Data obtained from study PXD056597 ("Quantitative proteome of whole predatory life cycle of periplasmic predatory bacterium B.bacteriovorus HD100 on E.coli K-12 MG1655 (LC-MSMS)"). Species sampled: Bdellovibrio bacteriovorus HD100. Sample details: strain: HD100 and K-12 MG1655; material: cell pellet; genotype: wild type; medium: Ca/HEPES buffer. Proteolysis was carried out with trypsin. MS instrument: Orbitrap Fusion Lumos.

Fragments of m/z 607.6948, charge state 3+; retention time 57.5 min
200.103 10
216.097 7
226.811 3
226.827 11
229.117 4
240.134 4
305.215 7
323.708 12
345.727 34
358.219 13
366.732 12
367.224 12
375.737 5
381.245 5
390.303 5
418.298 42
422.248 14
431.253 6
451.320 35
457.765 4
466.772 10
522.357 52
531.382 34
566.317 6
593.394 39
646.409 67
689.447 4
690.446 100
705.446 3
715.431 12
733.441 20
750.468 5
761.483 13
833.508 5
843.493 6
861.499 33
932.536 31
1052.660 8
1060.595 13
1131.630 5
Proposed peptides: {"[TMTpro]-ILDSQAQAPAAK[TMTpro]": "99%"}
Molecular formula: C68[13C]14H139N17[15N]4O24 | Theoretical neutral mass: 1820.0653 Da | Taxon: Bdellovibrio bacteriovorus | Precursor neutral mass: 1820.063 Da | Order taken from the database: none
Peak labels:
200.103 10 QA internal
216.097 7 SQ internal
226.811 3 none
226.827 11 none
229.117 4 LD internal
240.134 4 APA internal
305.215 7 whole tag
323.708 12 none
345.727 34 y4(2+)
358.219 13 none
366.732 12 none
367.224 12 none
375.737 5 none
381.245 5 y5(2+)
390.303 5 a1
418.298 42 b1
422.248 14 none
431.253 6 none
451.320 35 y1
457.765 4 none
466.772 10 none
522.357 52 y2
531.382 34 b2
566.317 6 none
593.394 39 y3
646.409 67 b3
689.447 4 none
690.446 100 y4
705.446 3 a4
715.431 12 b4-H2O
733.441 20 b4
750.468 5 none
761.483 13 y5
833.508 5 a5
843.493 6 b5-H2O
861.499 33 b5
932.536 31 b6
1052.660 8 none
1060.595 13 b7
1131.630 5 b8